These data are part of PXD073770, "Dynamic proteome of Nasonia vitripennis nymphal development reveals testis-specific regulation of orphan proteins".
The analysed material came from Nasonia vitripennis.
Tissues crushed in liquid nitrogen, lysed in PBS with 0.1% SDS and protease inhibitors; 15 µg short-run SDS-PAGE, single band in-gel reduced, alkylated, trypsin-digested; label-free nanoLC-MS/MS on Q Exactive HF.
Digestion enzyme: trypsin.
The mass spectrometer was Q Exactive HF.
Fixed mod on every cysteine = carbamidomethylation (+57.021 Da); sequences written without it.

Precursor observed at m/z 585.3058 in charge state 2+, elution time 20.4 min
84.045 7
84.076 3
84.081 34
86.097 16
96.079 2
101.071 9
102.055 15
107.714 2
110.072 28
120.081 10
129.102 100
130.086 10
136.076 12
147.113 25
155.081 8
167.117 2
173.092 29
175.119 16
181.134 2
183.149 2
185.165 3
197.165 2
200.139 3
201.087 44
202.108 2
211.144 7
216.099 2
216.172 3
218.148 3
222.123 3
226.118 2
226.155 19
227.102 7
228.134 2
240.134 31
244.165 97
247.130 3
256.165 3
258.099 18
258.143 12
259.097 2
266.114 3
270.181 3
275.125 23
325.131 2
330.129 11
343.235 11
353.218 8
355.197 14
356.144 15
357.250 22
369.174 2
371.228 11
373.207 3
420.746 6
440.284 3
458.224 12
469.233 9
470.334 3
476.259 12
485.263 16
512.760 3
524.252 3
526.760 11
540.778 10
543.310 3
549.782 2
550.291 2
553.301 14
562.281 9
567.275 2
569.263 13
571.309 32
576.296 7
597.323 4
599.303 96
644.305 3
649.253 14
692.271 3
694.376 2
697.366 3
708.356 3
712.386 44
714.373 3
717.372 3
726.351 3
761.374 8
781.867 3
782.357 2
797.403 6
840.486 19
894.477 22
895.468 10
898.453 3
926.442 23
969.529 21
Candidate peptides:
  AEEKLPEEPK	secure, 99%
Molecular formula: C51H84N12O19; Monoisotopic mass: 1168.5976 Da; Intensity explained: 70%; Backbone bonds with an ion: 8 of 9; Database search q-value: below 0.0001; Taxon: Nasonia vitripennis; Observed mass: 1168.597 Da
Peak assignments: 84.045 -> immonium E-H2O, 84.081 -> immonium K-NH3, 86.097 -> immonium L/I, 102.055 -> immonium E, 129.102 -> y1-H2O, 130.086 -> y1-NH3, 147.113 -> y1, 173.092 -> a2, 183.149 -> int LP-CO, 201.087 -> b2, 211.144 -> int LP, 226.155 -> y2-H2O, 227.102 -> int PE, 240.134 -> int EK-H2O, 244.165 -> y2, 258.143 -> int EK, 330.129 -> b3, 353.218 -> int EKL-H2O, 355.197 -> y3-H2O, 356.144 -> int PEE, 371.228 -> int EKL, 373.207 -> y3, 420.746 -> y7++, 458.224 -> b4, 476.259 -> y8-H2O++, 485.263 -> y8++, 540.778 -> y9-H2O++, 543.310 -> a5, 549.782 -> y9++, 553.301 -> b5-H2O, 571.309 -> b5, 576.296 -> p-H2O++, 599.303 -> y5, 694.376 -> y6-H2O, 712.386 -> y6, 797.403 -> b7, 840.486 -> y7, 898.453 -> a8, 926.442 -> b8, 969.529 -> y8